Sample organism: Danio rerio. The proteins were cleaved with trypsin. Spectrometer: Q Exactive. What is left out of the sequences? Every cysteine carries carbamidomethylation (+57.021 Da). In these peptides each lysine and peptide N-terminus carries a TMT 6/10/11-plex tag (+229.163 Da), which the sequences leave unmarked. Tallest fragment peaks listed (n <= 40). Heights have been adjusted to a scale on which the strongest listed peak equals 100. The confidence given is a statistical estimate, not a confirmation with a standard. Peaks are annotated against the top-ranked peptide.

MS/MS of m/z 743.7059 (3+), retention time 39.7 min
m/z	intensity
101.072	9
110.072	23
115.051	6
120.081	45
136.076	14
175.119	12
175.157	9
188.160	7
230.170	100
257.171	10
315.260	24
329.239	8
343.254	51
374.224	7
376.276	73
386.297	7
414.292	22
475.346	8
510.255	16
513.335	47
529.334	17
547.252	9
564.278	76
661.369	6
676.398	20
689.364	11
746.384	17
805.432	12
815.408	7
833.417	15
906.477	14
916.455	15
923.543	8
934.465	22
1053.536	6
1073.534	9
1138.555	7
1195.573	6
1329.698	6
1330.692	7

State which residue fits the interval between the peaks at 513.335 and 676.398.
Gap 163.063: tyrosine (Y), residue mass 163.063.

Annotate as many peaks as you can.
ion	m/z
y1 +K	376.28
y2 +H	513.34
y2++	257.17
y3 +Y	676.40
b1 +I	343.25
b2 +W	529.33
b3 +C	689.36
b4 +G	746.38
b5 +S	833.42
b6 +T	934.47
b8 +FG	1138.56
b9 +G	1195.57
b5-H2O	815.41
b6-H2O	916.46
a1	315.26
a3	661.37
int(GG)	115.05
Imm-Q	101.07
Imm-H	110.07
Imm-F	120.08
Imm-Y	136.08
cleaved tag	230.17

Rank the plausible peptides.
{"IWCGSTFGGQTEYHK": "very high, 99%"}

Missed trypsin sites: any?
No missed cleavages.

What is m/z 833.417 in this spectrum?
For m/z 833.417, the assignment is b5: the first 5 residues (IWCGS), charge 1+.

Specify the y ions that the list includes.
y1, y2 and y3.

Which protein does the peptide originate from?
Novel protein (si:ch211-240l19.6, Q5RI59), residues 53 to 67.